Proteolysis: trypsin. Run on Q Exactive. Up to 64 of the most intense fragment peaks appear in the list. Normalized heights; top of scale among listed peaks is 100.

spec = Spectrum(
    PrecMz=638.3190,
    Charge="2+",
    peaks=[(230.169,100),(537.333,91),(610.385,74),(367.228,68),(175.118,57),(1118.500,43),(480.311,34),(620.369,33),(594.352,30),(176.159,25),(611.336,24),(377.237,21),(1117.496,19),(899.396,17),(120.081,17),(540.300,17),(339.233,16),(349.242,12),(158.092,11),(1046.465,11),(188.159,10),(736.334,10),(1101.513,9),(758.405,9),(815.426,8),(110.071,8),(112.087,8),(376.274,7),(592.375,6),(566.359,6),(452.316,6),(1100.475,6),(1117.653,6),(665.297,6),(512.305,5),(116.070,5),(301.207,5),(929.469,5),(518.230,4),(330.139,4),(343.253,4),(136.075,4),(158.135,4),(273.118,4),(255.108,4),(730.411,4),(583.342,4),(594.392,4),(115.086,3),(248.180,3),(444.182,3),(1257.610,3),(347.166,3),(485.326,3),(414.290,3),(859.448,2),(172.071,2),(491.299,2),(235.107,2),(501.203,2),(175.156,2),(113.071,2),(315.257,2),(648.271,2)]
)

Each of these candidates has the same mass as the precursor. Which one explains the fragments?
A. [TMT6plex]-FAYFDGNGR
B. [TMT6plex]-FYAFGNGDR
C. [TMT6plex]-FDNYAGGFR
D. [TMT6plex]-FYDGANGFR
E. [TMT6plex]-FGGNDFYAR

The answer is [TMT6plex]-FYAFGNGDR, option B.

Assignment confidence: almost certain, 99%
Annotated peaks:
imm R-NH3	112.087
imm F	120.081
imm Y	136.075
y1-NH3	158.092
y1	175.118
tag ion	230.169
y2-NH3	273.118
y3-NH3	330.139
y3	347.166
a1	349.242
b1	377.237
y4-NH3	444.182
y5-NH3	501.203
a2	512.305
y5	518.230
b2	540.300
a3	583.342
b3	611.336
y6-NH3	648.271
y6	665.297
a4	730.411
y7	736.334
b4	758.405
b5	815.426
y8	899.396
b6	929.469
b8	1101.513